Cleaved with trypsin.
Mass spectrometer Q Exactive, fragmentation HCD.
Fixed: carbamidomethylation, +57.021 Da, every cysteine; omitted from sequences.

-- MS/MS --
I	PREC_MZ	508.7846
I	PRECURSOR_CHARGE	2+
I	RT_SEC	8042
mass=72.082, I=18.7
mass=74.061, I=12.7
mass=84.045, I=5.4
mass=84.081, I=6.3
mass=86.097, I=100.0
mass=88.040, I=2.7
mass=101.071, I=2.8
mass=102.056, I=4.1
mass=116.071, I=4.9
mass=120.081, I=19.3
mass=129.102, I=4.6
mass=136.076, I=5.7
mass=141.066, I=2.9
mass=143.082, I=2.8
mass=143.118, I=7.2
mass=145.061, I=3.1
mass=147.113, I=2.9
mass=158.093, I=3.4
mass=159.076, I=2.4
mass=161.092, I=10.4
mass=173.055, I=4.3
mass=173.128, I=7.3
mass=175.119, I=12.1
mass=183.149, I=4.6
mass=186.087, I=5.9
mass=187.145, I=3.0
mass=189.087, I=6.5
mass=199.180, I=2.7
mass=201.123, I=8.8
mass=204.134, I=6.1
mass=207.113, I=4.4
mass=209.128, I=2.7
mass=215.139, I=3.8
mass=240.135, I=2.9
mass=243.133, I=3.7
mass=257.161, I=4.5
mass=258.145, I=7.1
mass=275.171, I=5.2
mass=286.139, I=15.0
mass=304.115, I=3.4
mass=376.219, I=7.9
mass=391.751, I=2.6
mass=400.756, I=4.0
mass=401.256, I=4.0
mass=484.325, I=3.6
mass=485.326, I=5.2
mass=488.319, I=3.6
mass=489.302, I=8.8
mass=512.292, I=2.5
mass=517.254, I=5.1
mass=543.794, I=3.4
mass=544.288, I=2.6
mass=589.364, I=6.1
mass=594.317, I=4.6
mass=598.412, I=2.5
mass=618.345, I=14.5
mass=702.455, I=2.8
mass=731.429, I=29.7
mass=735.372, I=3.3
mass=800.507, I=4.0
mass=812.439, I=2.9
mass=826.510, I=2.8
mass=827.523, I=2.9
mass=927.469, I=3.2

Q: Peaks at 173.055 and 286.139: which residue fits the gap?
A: A difference of 113.084 is observed; it matches leucine or isoleucine (L/I), residue mass 113.084.

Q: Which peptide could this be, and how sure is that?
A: {"DGILEITAGK": 0.99}

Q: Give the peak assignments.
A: 147.113 -> y1, 204.134 -> y2, 275.171 -> y3, 376.219 -> y4, 489.302 -> y5, 618.345 -> y6, 731.429 -> y7, 173.055 -> b2, 286.139 -> b3, 129.102 -> y1-H2O, 257.161 -> y3-H2O, 826.510 -> y8-H2O, 88.040 -> a1, 145.061 -> a2, 258.145 -> a3, 187.145 -> internal-IT-CO, 215.139 -> internal-IT, 243.133 -> internal-LE, 74.061 -> immonium T, 84.045 -> immonium E-H2O, 84.081 -> immonium K-NH3, 86.097 -> immonium L/I, 102.056 -> immonium E

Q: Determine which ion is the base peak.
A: m/z 86.097 is assigned as immonium L/I, that is, the immonium ion of leucine or isoleucine.

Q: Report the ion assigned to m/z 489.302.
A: m/z 489.302 is due to y5, that is, the last 5 residues (ITAGK), charge 1+.